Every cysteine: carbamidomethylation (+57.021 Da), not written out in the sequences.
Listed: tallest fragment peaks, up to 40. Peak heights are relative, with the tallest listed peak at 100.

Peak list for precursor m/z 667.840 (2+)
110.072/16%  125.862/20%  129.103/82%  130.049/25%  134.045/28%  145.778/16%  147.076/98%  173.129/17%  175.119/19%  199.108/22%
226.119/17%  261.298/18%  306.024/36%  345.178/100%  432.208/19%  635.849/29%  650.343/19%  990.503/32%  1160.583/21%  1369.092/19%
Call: KREQM(ox)LTSPTQ (prob. 90%)
Theoretical neutral mass: 1333.6660 Da
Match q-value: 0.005
Protein's organism: Homo sapiens
Measured neutral mass: 1333.665 Da
Peak identities: 345.178 y3 | 147.076 y1 | 990.503 b8 | 130.049 y1-NH3 | 199.108 PT internal | 432.208 y4

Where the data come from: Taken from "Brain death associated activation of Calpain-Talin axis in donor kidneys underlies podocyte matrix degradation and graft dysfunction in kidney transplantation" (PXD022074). Source organism: Homo sapiens. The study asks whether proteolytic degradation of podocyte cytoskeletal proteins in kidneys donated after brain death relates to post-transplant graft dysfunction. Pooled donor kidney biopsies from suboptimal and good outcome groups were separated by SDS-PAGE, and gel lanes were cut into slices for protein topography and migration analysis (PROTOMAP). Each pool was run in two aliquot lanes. Recorded for this sample: run type: fraction series; material: kidney cortex biopsy, pooled; fraction: gel slice 14. Proteolysis was carried out with trypsin. The instrument used was Q Exactive HF.